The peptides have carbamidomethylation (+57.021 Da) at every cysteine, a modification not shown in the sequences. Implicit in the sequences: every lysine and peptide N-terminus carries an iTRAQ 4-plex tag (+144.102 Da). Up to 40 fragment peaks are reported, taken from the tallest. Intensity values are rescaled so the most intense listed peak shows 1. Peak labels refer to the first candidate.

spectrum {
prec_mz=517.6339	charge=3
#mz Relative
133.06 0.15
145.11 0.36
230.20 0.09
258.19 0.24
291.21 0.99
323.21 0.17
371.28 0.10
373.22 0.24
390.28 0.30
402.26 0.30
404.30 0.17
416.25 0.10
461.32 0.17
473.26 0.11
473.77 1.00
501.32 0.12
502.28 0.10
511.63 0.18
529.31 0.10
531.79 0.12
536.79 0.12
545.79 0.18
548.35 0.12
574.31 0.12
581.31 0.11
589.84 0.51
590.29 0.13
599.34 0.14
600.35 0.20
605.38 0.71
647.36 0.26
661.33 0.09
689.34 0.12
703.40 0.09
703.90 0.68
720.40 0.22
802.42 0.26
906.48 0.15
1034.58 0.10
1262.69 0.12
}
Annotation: 291.21 (y(1) +K) | 390.28 (y(2) +V) | 461.32 (y(3) +A) | 548.35 (y(4) +S) | 605.38 (y(5) +G) | 720.40 (y(6) +D) | 906.48 (y(7) +W) | 589.84 (y(8)^2+ +K) | 647.36 (y(9)^2+ +D) | 258.19 (b(1) +I) | 373.22 (b(2) +D) | 323.21 (b(3)^2+ +K) | 416.25 (b(4)^2+ +W) | 473.77 (b(5)^2+ +D) | 502.28 (b(6)^2+ +G) | 545.79 (b(7)^2+ +S) | 581.31 (b(8)^2+ +A) | 536.79 (b(7)-H2O^2+) | 230.20 (a(1)) | 511.63 (parent-H2O^3+) | 574.31 (internal-DKW) | 689.34 (internal-DKWD) | 145.11 (cleaved tag)
Likeliest peptide: IDKWDGSAVK
How sure: 99%
Elemental formula: C62[13C]9H115N16[15N]3O19; Precursor error: -2.0 ppm; Explained intensity: 69%; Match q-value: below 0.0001; Observed mass: 1549.880 Da; Order not fixed by the main ion series: none

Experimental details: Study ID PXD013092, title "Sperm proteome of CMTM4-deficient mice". Organism(s): Mus musculus. Experimental condition: material: sperm; itraq mix: Cmtm4 knockout and wild type. Digestion enzyme: trypsin. Instrument used: Q Exactive.